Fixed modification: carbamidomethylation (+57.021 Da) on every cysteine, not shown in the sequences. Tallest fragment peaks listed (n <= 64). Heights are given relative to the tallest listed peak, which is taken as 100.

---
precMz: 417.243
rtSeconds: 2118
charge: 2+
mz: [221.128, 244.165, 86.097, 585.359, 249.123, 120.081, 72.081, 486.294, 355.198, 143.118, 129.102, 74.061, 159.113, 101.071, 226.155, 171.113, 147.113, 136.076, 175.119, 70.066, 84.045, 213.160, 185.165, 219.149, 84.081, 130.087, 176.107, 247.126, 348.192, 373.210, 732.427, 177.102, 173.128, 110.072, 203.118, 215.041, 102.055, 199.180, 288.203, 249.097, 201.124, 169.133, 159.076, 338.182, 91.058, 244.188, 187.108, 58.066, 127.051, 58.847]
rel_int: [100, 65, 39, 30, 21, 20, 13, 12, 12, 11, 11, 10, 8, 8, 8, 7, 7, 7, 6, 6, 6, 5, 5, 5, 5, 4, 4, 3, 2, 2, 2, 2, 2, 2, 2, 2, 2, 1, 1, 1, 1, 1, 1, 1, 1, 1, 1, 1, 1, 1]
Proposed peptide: TFVLEPK - 99%
Mods: none
Chemical formula: C40H64N8O11
Theoretical neutral mass: 832.4695 Da
Share of listed intensity explained: 82%
Bond coverage: 6 of 6
Observed mass: 832.471 Da
Order not shown by the fragments: none
Assigned peaks:
mz,ion
70.066,imm(P)
72.081,imm(V)
74.061,a1
84.045,imm(E-H2O)
84.081,imm(K-NH3)
86.097,imm(L/I)
102.055,imm(E)
120.081,imm(F)
129.102,y1-H2O
130.087,y1-NH3
147.113,y1
185.165,internal VL-CO
213.160,internal VL
221.128,a2
226.155,y2-H2O
244.165,y2
249.123,b2
348.192,b3
355.198,y3-H2O
373.210,y3
486.294,y4
585.359,y5
732.427,y6

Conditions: Enzymatic digestion was performed using trypsin. Analysis was carried out on Q Exactive HF.